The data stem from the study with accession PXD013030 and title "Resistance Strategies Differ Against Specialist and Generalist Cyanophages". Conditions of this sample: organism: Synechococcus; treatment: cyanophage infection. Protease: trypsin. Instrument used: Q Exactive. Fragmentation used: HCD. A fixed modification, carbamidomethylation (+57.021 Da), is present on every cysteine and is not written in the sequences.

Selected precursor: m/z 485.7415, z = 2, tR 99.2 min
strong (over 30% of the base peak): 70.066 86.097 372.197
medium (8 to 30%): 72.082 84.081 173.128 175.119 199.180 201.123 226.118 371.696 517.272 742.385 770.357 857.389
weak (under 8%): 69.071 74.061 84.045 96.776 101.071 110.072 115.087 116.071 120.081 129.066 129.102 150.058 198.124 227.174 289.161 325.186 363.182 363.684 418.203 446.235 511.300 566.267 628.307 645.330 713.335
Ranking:
1. ISGFNNYR	99%
Mods: none
Chemical formula: C43H63N13O13
Intensity explained: 40%
Bond coverage: 5 of 7
Order not shown by the fragments: N5-Y7
Assignments:
86.10 → Imm-L/I
857.39 → y7
770.36 → y6
173.13 → a2
201.12 → b2
175.12 → y1
566.27 → y4
120.08 → Imm-F
713.34 → y5